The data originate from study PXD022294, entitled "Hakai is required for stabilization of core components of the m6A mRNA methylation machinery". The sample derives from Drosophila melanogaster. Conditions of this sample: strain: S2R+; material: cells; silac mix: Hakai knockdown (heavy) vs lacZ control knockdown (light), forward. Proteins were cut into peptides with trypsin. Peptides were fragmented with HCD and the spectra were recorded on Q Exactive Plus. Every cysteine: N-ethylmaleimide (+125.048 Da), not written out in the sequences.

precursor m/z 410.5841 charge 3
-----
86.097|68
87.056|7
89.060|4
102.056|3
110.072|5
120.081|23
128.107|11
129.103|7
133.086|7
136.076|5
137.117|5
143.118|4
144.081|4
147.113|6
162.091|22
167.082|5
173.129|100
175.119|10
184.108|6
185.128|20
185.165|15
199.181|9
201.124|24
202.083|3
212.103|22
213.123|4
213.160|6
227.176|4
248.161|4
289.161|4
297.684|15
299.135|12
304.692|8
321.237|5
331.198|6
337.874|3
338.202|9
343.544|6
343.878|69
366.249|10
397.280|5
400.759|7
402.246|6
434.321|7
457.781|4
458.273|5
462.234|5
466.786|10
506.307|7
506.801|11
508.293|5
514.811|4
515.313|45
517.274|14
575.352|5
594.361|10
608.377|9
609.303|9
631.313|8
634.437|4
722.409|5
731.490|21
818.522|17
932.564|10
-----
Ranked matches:
* SLPNSPSLLK[+8.0142]R[+10.0083] | confident
Modified residues: a heavy SILAC label on K10 and a heavy SILAC label on R11
Monoisotopic mass: 1228.7258 Da
Share of listed intensity explained: 64%
Cleavages seen: 8 of 10
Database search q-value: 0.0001
Marked peaks:
-----
86.097|68 (imm. L/I)
87.056|7 (imm. N)
89.060|4 (unknown)
102.056|3 (unknown)
110.072|5 (unknown)
120.081|23 (unknown)
128.107|11 (unknown)
129.103|7 (unknown)
133.086|7 (unknown)
136.076|5 (unknown)
137.117|5 (unknown)
143.118|4 (unknown)
144.081|4 (unknown)
147.113|6 (unknown)
162.091|22 (unknown)
167.082|5 (unknown)
173.129|100 (a2)
175.119|10 (unknown)
184.108|6 (int(PN-CO))
185.128|20 (y1)
185.165|15 (unknown)
199.181|9 (int(LL-CO))
201.124|24 (b2)
202.083|3 (int(NS))
212.103|22 (int(PN))
213.123|4 (unknown)
213.160|6 (unknown)
227.176|4 (int(LL))
248.161|4 (unknown)
289.161|4 (unknown)
297.684|15 (unknown)
299.135|12 (int(PNS))
304.692|8 (unknown)
321.237|5 (y2)
331.198|6 (unknown)
337.874|3 (unknown)
338.202|9 (unknown)
343.544|6 (unknown)
343.878|69 (y9+++)
366.249|10 (y6++)
397.280|5 (unknown)
400.759|7 (y7-H2O++)
402.246|6 (unknown)
434.321|7 (y3)
457.781|4 (y8-H2O++)
458.273|5 (y8-NH3++)
462.234|5 (unknown)
466.786|10 (y8++)
506.307|7 (y9-H2O++)
506.801|11 (y9-NH3++)
508.293|5 (unknown)
514.811|4 (unknown)
515.313|45 (y9++)
517.274|14 (unknown)
575.352|5 (unknown)
594.361|10 (unknown)
608.377|9 (unknown)
609.303|9 (unknown)
631.313|8 (unknown)
634.437|4 (y5)
722.409|5 (unknown)
731.490|21 (y6)
818.522|17 (y7)
932.564|10 (y8)
-----